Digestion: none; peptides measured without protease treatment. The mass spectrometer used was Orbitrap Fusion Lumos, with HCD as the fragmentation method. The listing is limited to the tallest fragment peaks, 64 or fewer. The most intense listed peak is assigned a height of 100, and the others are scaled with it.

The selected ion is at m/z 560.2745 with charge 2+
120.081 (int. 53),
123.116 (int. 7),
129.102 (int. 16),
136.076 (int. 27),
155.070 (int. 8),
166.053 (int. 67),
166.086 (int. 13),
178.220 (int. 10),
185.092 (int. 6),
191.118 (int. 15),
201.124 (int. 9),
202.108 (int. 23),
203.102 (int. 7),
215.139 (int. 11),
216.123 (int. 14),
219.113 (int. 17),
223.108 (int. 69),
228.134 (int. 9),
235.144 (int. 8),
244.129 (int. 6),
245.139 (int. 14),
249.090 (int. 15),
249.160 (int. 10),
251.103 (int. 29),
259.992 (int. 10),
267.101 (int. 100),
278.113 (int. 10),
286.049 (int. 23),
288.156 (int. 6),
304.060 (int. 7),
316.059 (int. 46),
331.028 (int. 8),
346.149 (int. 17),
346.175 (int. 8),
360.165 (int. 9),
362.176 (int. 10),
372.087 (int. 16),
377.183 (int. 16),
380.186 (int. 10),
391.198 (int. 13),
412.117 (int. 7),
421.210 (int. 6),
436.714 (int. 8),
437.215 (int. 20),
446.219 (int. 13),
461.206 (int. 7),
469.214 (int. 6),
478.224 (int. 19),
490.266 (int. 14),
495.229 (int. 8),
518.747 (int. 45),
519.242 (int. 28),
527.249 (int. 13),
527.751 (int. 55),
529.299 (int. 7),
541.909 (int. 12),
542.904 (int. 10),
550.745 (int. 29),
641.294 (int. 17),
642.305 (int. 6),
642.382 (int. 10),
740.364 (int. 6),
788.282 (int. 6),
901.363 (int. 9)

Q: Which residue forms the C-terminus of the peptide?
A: Methionine, i.e. M.

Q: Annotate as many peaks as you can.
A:
166.053,y1 +M[+15.9949]
267.101,y2 +T
380.186,y3 +I
251.103,b2 +SY
478.224,b4 +IN
641.294,b5 +Y
740.364,b6 +V
203.102,y2-CH4SO
249.090,y2-H2O
362.176,y3-H2O
346.175,b3-H2O
461.206,b4-NH3
223.108,a2
377.183,internal NYV
391.198,internal YIN
490.266,internal INYV
136.076,immonium Y

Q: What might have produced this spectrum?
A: SYINYVITM[+15.9949]
Confidence in the match: 0.99

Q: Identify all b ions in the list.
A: b2, b4, b5 and b6.